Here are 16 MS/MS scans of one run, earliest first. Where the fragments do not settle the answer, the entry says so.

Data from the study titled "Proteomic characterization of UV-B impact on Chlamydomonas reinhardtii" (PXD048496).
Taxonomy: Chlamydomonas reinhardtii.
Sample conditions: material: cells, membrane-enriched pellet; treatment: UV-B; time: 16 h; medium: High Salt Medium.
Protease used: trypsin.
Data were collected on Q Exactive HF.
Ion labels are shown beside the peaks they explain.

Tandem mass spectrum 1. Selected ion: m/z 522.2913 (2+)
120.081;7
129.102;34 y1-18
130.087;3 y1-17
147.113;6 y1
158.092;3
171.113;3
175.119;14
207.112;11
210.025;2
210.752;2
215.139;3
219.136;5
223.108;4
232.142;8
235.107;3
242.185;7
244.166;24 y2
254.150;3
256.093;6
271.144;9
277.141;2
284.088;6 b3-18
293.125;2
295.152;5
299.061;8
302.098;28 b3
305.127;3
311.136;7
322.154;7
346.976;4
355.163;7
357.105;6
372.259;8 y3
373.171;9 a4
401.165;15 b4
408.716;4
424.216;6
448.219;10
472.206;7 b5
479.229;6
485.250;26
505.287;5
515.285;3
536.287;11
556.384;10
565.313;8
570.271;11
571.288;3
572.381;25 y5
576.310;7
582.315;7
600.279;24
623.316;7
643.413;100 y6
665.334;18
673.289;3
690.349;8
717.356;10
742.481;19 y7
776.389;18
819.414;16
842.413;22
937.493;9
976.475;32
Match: [+27.9949]-TGDVASLKPK
Confidence in the match: good, 90%
Molecular formula: C45H78N12O16 | Matched intensity: 40% | Cleavages seen: 6 of 9

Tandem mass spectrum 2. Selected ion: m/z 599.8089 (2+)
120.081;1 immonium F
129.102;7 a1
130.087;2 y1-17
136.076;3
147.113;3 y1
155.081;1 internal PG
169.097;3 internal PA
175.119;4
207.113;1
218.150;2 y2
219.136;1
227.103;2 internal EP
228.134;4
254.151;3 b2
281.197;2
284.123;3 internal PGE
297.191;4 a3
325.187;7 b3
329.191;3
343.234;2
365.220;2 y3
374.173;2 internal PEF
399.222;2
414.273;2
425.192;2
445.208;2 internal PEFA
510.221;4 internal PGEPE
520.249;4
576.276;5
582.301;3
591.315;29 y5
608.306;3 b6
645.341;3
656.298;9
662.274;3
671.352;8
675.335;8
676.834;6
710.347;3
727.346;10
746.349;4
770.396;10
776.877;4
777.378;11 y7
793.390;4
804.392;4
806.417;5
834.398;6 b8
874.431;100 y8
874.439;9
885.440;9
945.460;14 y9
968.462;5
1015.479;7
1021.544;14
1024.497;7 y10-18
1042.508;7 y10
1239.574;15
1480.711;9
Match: K[+27.9949]PAPGEPEFAK
Confidence in the match: tentative, 50%
Competing matches: [+27.9949]-KPAPGEPEFAK, speculative, 35%
Positional isomers that this scan does not fully resolve.
Protein: Biotin carboxyl carrier protein of acetyl-CoA carboxylase (CHLRE_17g715250v5, A8JDA7) | Protein positions: 165-175

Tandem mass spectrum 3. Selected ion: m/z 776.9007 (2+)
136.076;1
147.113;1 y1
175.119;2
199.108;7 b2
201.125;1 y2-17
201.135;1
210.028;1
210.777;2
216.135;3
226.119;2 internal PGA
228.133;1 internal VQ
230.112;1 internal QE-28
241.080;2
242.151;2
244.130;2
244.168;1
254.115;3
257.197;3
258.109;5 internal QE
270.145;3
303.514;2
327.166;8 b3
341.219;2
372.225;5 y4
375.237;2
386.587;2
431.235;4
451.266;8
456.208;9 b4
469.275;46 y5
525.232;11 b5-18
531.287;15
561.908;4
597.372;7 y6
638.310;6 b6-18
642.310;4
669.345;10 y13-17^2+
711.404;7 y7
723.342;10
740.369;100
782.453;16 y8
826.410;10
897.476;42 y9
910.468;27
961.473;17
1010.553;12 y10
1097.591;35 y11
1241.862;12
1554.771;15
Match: [+27.9949]-AVQESIDANKPPGAK
Confidence in the match: good, 90%
Molecular formula: C66H109N19O24 | Matched intensity: 47% | Cleavages seen: 11 of 14 | Protein: Ribosomal protein (CHLRE_02g088900v5, A8I8Z4) | Protein positions: 251-265

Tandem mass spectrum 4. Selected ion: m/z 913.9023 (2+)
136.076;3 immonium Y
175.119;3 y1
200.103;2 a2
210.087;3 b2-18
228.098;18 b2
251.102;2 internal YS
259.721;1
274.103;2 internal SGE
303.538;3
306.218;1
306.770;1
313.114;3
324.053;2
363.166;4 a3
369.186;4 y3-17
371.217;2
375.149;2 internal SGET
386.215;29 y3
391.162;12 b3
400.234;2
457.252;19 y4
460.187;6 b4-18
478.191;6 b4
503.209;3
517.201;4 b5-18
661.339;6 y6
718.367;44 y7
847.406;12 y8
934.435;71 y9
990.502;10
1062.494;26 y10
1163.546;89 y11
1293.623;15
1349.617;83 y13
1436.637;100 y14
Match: [+27.9949]-QAYSGETQSEGGFAPNR
Confidence in the match: good, 85%
Competing matches: something unlisted, speculative, 15%
Molecular formula: C76H111N23O30 | Matched intensity: 93% | Cleavages seen: 12 of 16 | Protein: Oxygen-evolving enhancer protein 2, chloroplastic (PSBP, P11471) | Protein positions: 148-164

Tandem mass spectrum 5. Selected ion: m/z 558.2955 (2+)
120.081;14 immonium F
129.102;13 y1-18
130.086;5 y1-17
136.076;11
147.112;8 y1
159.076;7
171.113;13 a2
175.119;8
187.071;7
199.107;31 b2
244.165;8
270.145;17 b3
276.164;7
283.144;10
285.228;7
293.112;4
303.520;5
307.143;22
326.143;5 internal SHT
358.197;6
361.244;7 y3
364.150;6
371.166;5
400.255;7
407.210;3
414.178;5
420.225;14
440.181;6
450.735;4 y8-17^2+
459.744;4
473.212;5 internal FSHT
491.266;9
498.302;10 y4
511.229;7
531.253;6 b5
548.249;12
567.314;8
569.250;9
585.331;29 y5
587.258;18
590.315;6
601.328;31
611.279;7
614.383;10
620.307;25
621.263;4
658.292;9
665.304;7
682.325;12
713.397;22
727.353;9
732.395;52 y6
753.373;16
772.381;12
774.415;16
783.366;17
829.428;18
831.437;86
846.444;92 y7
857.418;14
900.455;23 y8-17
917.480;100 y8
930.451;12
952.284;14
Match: [+27.9949]-AVANFSHTLK
Confidence in the match: good, 85%
Competing matches: something unlisted, speculative, 15%
Molecular formula: C50H78N14O15 | Matched intensity: 44% | Cleavages seen: 7 of 9 | Protein: Sigma 54 modulation/S30EA ribosomal protein C-terminal domain-containing protein (CHLRE_05g237450v5, A0A2K3DSW0) | Protein positions: 96-105

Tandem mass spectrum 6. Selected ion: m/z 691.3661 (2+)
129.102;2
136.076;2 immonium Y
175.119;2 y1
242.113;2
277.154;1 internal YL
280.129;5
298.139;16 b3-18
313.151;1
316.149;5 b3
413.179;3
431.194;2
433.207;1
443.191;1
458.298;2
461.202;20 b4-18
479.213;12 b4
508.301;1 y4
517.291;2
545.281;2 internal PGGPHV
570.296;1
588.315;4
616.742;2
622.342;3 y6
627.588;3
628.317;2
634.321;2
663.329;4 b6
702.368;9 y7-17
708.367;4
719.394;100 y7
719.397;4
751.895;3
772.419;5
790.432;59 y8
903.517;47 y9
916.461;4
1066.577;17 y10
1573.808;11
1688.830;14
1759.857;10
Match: [+27.9949]-VSTYLAPGGPHVR
Confidence in the match: good, 90%
Molecular formula: C62H96N18O18 | Matched intensity: 77% | Cleavages seen: 7 of 12 | Protein: Biotin carboxylase (CHLRE_08g359350v5, A0A2K3DGE7) | Protein positions: 396-408

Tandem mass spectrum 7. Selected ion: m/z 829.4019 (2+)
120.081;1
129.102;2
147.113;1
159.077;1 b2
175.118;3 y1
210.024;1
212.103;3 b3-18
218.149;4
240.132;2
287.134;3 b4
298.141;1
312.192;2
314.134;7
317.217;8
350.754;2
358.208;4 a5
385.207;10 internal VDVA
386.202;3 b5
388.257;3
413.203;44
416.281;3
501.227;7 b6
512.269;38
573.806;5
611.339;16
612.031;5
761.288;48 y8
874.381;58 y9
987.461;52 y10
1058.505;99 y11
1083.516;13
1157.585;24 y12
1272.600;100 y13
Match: TGAGVDVALIC[+57.0215]D[-18.0106]GSGAGR
Confidence in the match: fair, 65%
Competing matches: TGAGVDVALIC[+57.0215]DGS[-18.0106]GAGR, speculative, 20%; something unlisted, speculative, 15%
Positional isomers that this scan does not fully resolve.
Protein: Thylakoid membrane protein (CHLRE_16g665250v5, A8JF87) | Protein positions: 237-254

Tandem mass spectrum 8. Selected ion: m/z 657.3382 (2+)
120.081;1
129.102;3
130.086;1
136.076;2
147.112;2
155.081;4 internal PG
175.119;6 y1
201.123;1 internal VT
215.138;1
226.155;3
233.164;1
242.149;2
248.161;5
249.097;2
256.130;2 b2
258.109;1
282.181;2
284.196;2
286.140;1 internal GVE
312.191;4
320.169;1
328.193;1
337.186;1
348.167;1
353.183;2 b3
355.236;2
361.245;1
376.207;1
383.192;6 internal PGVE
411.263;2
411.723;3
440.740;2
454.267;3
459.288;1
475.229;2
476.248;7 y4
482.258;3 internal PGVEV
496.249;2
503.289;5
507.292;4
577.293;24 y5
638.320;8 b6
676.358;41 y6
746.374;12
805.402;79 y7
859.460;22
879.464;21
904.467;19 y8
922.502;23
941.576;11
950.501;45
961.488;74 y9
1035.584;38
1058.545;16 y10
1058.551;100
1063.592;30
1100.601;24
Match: [+27.9949]-NLPGVEVTSVDR
Confidence in the match: good, 90%
Molecular formula: C55H92N16O21 | Matched intensity: 43% | Cleavages seen: 8 of 11 | Protein: Large ribosomal subunit protein uL4 C-terminal domain-containing protein (CHLRE_09g397697v5, A8J0I0) | Protein positions: 223-234

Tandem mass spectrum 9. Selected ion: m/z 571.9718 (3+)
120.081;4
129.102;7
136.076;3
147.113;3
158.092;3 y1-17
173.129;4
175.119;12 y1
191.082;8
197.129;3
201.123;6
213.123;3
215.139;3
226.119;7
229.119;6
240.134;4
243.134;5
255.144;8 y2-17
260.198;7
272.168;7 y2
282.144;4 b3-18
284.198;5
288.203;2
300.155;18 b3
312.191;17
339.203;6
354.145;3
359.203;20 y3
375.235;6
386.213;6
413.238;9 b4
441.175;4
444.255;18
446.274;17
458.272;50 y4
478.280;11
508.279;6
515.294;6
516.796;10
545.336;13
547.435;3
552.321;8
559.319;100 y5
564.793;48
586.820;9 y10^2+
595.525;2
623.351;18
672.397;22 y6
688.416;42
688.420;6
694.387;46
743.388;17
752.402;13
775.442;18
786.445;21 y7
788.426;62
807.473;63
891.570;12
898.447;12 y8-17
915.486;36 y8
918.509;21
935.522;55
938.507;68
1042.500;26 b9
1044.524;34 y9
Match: [+27.9949]-GTLLEKEENITVSPR
Confidence in the match: good, 85%
Competing matches: something unlisted, speculative, 15%
Molecular formula: C73H124N20O27 | Matched intensity: 36% | Cleavages seen: 12 of 14 | Protein: Photosystem I reaction center subunit III, chloroplastic (PSAF, P12356) | Protein positions: 213-227

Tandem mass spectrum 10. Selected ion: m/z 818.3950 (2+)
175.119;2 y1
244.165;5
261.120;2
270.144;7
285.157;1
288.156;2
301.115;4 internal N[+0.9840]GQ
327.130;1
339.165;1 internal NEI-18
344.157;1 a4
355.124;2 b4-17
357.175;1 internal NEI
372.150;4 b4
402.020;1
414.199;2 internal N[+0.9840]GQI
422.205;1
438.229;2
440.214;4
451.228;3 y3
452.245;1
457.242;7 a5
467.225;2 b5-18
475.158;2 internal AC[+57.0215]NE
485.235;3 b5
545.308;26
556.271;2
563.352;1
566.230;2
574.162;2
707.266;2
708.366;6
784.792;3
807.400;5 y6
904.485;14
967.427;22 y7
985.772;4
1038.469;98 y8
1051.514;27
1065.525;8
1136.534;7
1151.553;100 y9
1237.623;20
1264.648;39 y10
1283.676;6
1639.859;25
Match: AN[+0.9840]GQIIAC[+57.0215]NEIFER
Confidence in the match: firm, 98%
Molecular formula: C69H110N20O24S | Matched intensity: 62% | Cleavages seen: 7 of 13 | Protein: 60S ribosomal protein L18a (CHLRE_01g047750v5, A8HN50) | Protein positions: 59-72

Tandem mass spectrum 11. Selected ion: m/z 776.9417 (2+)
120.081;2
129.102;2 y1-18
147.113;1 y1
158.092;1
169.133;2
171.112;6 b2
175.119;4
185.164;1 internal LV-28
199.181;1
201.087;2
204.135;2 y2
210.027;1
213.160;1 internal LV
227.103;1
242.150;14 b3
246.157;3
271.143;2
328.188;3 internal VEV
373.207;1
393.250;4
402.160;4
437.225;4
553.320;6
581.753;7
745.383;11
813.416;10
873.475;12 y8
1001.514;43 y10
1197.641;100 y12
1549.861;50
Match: VAALPVGANLVEVDGK picked at isotope +1
Confidence in the match: good, 90%
Molecular formula: C69H118N18O22 | Matched intensity: 61% | Cleavages seen: 7 of 15 | Protein: Uncharacterized protein (CHLRE_02g117900v5, A0A2K3E3F4) | Protein positions: 48-63

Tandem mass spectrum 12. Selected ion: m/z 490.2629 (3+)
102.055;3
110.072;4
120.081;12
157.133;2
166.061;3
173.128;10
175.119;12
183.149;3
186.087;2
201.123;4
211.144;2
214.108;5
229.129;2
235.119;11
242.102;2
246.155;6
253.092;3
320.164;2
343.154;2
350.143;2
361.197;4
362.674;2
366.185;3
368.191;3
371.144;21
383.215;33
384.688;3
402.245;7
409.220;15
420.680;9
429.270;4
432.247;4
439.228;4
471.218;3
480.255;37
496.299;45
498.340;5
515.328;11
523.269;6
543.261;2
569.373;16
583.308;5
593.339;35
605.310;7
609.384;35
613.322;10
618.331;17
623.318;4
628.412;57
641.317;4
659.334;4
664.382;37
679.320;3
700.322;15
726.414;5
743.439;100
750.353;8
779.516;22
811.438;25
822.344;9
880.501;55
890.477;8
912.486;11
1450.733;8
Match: unassigned

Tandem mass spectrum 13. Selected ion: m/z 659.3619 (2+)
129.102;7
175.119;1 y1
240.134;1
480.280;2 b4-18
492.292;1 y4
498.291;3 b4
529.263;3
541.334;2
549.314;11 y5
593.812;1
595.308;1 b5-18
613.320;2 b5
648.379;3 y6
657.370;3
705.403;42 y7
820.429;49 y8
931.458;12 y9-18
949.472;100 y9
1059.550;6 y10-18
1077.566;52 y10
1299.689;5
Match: [+27.9949]-IVKEDGVGGLFR
Confidence in the match: good, 85%
Competing matches: something unlisted, speculative, 15%
Molecular formula: C59H96N16O18 | Matched intensity: 93% | Cleavages seen: 8 of 11 | Protein: Mitochondrial substrate carrier protein (CHLRE_16g672650v5, A0A2K3CVN0) | Protein positions: 133-144

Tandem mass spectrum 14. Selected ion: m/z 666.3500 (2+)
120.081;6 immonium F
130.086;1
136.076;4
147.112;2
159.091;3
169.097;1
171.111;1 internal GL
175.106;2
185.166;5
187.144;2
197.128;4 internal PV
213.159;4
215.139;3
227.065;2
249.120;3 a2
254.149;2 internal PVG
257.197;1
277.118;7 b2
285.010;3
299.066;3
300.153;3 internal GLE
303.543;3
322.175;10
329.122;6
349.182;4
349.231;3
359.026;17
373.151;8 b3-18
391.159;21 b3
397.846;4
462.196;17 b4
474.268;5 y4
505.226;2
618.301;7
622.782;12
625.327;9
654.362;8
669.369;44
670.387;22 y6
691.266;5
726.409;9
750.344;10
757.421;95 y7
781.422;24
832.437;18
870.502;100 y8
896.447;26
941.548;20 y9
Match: [+27.9949]-TFNAISPVGLER
Confidence in the match: good, 90%
Molecular formula: C59H94N16O19 | Matched intensity: 55% | Cleavages seen: 6 of 11

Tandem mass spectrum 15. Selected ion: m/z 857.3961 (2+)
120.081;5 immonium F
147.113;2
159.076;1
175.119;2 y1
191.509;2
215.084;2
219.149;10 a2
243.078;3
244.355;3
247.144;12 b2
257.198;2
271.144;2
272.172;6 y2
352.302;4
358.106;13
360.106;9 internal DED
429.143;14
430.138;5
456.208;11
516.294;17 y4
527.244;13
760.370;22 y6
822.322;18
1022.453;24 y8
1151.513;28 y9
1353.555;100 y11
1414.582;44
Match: VFISDEFDEDLMPR picked at isotope +1
Confidence in the match: firm, 99%
Molecular formula: C76H113N17O26S | Matched intensity: 63% | Cleavages seen: 8 of 13 | Protein: Heat shock protein 90C (HSP90C, Q66T67) | Protein positions: 418-431

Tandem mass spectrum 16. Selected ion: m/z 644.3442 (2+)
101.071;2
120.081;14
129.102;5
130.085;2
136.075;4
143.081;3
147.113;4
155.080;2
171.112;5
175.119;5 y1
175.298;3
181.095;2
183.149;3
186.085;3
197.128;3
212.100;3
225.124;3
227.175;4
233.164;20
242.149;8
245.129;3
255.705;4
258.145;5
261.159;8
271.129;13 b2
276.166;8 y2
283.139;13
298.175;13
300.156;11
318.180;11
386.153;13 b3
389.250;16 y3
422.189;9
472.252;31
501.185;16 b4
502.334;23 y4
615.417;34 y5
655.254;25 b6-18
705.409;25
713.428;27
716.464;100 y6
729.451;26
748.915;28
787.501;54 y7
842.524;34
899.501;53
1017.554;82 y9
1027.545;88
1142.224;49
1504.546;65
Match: [+27.9949]-ELDDATLLLTR
Confidence in the match: good, 90%
Molecular formula: C55H94N14O21 | Matched intensity: 39% | Cleavages seen: 9 of 10 | Protein: Uncharacterized protein (CHLRE_05g243800v5, A8I5A0) | Protein positions: 166-176